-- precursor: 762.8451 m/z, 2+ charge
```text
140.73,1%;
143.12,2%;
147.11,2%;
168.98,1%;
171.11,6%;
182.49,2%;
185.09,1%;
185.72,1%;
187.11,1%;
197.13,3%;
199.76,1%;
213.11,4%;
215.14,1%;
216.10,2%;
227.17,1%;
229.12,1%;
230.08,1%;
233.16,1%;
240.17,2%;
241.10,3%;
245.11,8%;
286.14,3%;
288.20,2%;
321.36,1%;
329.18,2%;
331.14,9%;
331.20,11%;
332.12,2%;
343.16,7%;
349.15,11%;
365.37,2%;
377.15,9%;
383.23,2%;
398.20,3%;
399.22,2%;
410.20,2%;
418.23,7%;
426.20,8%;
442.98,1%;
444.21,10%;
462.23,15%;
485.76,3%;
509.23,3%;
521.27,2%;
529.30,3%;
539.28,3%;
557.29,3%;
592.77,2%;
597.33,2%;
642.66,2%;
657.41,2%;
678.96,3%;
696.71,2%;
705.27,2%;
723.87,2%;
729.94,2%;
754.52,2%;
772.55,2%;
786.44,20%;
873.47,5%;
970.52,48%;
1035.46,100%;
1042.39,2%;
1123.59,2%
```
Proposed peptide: IGDGFPFDEESPSK - very high
Modifications: none; Formula: C68H97N15O25; Calculated monoisotopic mass: 1523.6780 Da; Precursor mass error: -1.5 ppm; Explained intensity: 41%; Cleavages seen: 7 of 13; Source protein: DNA helicase B (Helb, Q6NVF4); Protein positions: 1005-1018; Order not fixed by the main ion series: I1-G2, P6-E10, P12-S13
What each peak is:
y1 147.11
y3 331.20
y4 418.23
y9 1035.46
b2 171.11
b3 286.14
b4 343.16
y9-H2O 2+ 509.23
a2 143.12
internal GDG 230.08
internal GDGF 377.15
internal PFDEES 705.27

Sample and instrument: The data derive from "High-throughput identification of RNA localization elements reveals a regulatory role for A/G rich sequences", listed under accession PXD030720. Derived from Mus musculus. Proteolysis: trypsin. Acquisition was done on Q Exactive HF. Fragments with a clear isotope pattern were recalculated as singly charged ions.